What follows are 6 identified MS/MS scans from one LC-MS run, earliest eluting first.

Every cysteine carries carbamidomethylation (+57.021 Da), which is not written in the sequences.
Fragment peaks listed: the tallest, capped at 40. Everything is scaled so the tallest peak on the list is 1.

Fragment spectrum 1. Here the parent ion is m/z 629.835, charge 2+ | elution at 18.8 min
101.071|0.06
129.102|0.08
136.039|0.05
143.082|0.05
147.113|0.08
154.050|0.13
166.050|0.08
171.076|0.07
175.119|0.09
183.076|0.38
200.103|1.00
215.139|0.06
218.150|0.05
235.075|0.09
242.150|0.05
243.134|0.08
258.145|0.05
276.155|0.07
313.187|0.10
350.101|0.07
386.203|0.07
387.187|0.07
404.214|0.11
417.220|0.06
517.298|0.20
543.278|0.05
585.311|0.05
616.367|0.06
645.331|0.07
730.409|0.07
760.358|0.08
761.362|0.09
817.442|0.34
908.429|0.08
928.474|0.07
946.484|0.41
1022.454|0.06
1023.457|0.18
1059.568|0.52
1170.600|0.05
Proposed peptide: AQIESNVLQEK (firm, 99%)
Calculated mass: 1257.6565 Da
Explained intensity: 75%
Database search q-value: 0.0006
Measured neutral mass: 1257.655 Da
Stretches of unproven order: A1-Q2
Peak assignments: 101.071 (imm. Q), 129.102 (y1-H2O), 147.113 (y1), 183.076 (b2-NH3), 200.103 (b2), 215.139 (IE-CO internal), 242.150 (QI internal), 243.134 (IE internal), 258.145 (y2-H2O), 276.155 (y2), 313.187 (b3), 386.203 (y3-H2O), 387.187 (y3-NH3), 404.214 (y3), 517.298 (y4), 585.311 (y10-H2O++), 616.367 (y5), 730.409 (y6), 817.442 (y7), 928.474 (y8-H2O), 946.484 (y8), 1059.568 (y9), 1170.600 (y10-NH3)

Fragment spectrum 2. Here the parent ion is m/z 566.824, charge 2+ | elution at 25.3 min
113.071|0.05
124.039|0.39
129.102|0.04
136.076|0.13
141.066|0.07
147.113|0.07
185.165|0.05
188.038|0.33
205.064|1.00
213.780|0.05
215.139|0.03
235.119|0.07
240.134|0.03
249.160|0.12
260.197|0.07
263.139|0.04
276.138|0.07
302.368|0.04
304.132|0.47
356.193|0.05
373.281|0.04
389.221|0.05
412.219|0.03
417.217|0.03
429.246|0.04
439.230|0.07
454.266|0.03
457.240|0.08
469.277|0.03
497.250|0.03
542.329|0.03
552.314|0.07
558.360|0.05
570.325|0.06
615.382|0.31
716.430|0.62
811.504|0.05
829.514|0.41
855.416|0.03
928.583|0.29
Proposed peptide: GM[Oxidation]VLTGGGALLK (firm, 99%)
Calculated mass: 1131.6322 Da
Explained intensity: 68%
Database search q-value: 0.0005
From protein: Cell shape-determining protein MreB (mreB_1, A0A0C9N220)
Measured neutral mass: 1131.633 Da
Stretches of unproven order: G1-M2, G7-A9
Peak assignments: 129.102 (y1-H2O), 141.066 (b2-CH4SO), 147.113 (y1), 205.064 (b2), 215.139 (LT internal), 240.134 (b3-CH4SO), 260.197 (y2), 276.138 (a3), 304.132 (b3), 373.281 (y3), 389.221 (a4), 417.217 (b4), 454.266 (b5-CH4SO), 558.360 (y6), 615.382 (y7), 716.430 (y8), 811.504 (y9-H2O), 829.514 (y9), 928.583 (y10)

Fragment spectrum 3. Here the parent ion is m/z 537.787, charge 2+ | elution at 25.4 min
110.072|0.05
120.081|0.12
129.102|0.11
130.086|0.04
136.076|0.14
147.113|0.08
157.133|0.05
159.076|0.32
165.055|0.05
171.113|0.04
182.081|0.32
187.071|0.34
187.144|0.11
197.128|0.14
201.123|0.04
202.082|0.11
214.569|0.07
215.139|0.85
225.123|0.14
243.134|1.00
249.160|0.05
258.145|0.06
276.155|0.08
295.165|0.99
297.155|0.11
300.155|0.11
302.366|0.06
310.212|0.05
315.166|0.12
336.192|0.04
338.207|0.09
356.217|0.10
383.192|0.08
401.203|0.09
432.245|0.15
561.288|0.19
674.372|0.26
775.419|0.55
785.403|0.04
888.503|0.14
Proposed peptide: DALTLEGVEK (firm, 99%)
Calculated mass: 1073.5605 Da
Explained intensity: 35%
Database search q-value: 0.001
From protein: Septum site-determining protein MinD (minD, A0A2S6EY78)
Measured neutral mass: 1073.559 Da
Stretches of unproven order: D1-A2, G7-V8
Peak assignments: 129.102 (y1-H2O), 130.086 (y1-NH3), 147.113 (y1), 159.076 (a2), 187.071 (b2), 258.145 (y2-H2O), 276.155 (y2), 300.155 (b3), 383.192 (b4-H2O), 401.203 (b4), 432.245 (y4), 561.288 (y5), 674.372 (y6), 775.419 (y7), 888.503 (y8)

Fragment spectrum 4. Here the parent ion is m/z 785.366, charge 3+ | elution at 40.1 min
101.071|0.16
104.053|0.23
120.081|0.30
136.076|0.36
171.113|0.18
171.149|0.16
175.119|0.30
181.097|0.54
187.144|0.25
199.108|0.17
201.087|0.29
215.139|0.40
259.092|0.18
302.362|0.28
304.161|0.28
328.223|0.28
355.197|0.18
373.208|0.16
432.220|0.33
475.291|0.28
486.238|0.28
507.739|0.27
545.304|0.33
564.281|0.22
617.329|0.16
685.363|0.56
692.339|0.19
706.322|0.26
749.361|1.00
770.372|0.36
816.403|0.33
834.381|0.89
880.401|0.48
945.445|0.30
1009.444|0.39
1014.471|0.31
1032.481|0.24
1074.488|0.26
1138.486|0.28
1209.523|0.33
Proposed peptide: MPSAVGYQPTLAEEMGM[Oxidation]LQER (firm, 99%)
Calculated mass: 2353.0752 Da
Explained intensity: 81%
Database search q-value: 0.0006
From protein: ATP synthase subunit beta (atpD, Q5ZRA1)
Measured neutral mass: 2353.076 Da
Stretches of unproven order: M1-V5, G6-Y7, P9-T10
Peak assignments: 101.071 (imm. Q), 104.053 (imm. M), 136.076 (imm. Y), 171.113 (AV internal), 175.119 (y1), 181.097 (PT-H2O internal), 187.144 (TL-CO internal), 199.108 (PT internal), 201.087 (AE internal), 215.139 (TL internal), 259.092 (EE internal), 304.161 (y2), 355.197 (PSAV internal), 432.220 (y3), 486.238 (b5), 545.304 (y4), 685.363 (y6-CH4SO), 692.339 (y5), 706.322 (b7), 749.361 (y6), 816.403 (y7-CH4SO), 834.381 (b8), 880.401 (y7), 945.445 (y8-CH4SO), 1009.444 (y8), 1014.471 (b10-H2O), 1032.481 (b10), 1074.488 (y9-CH4SO), 1138.486 (y9), 1209.523 (y10)

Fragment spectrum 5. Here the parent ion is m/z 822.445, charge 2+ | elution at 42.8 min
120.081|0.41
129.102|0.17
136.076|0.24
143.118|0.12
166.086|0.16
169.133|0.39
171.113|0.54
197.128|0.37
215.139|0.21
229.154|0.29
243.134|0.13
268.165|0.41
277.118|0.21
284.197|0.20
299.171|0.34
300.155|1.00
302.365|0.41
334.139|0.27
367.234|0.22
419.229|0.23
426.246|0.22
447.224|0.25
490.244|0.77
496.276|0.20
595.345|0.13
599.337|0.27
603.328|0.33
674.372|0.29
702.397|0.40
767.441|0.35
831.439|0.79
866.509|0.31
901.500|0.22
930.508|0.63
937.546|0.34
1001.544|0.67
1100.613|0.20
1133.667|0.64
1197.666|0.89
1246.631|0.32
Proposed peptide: LGEFPVAVEVIPM[Oxidation]AR (firm, 99%)
Calculated mass: 1642.8753 Da
Explained intensity: 80%
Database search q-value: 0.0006
From protein: Ribose-5-phosphate isomerase A (rpiA, Q5ZZB7)
Measured neutral mass: 1642.875 Da
Stretches of unproven order: L1-G2, P12-R15
Peak assignments: 120.081 (imm. F), 143.118 (a2), 169.133 (PV-CO internal), 171.113 (b2), 197.128 (PV internal), 268.165 (PVA internal), 277.118 (EF internal), 300.155 (b3), 334.139 (GEF internal), 367.234 (PVAV internal), 419.229 (a4), 426.246 (y4-CH4SO), 447.224 (b4), 490.244 (y4), 496.276 (PVAVE internal), 595.345 (PVAVEV internal), 599.337 (y11++), 603.328 (y5), 702.397 (y6), 767.441 (y7-CH4SO), 831.439 (y7), 866.509 (y8-CH4SO), 930.508 (y8), 937.546 (y9-CH4SO), 1001.544 (y9), 1100.613 (y10), 1133.667 (y11-CH4SO), 1197.666 (y11)

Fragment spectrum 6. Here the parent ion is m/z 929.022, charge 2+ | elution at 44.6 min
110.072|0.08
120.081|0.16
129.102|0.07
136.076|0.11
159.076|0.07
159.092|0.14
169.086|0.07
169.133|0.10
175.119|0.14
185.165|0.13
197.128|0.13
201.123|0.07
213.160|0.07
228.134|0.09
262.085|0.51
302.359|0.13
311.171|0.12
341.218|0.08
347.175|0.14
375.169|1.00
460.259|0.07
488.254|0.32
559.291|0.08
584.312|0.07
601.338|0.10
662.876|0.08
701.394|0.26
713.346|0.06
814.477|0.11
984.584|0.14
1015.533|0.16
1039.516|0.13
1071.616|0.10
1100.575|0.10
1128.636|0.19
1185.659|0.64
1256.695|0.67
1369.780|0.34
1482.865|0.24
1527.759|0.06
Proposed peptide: M[Oxidation]NILLAGGSGLIGQELVR (firm, 99%)
Calculated mass: 1856.0190 Da
Explained intensity: 75%
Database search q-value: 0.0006
Measured neutral mass: 1856.029 Da
Stretches of unproven order: M1-N2, G10-L11, G13-V17
Peak assignments: 175.119 (y1), 185.165 (LV-CO internal), 213.160 (LV internal), 228.134 (NI internal), 262.085 (b2), 311.171 (b3-CH4SO), 341.218 (NIL internal), 347.175 (a3), 375.169 (b3), 460.259 (a4), 488.254 (b4), 584.312 (b5-NH3), 601.338 (b5), 701.394 (y6), 814.477 (y7), 984.584 (y9), 1071.616 (y10), 1128.636 (y11), 1185.659 (y12), 1256.695 (y13), 1369.780 (y14), 1482.865 (y15)

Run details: In terms of species, the sample is from Legionella pneumophila. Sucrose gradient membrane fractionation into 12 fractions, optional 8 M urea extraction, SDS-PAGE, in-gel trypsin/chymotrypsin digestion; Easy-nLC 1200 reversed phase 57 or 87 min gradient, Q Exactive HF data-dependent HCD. enzyme=trypsin. Fragmented using HCD.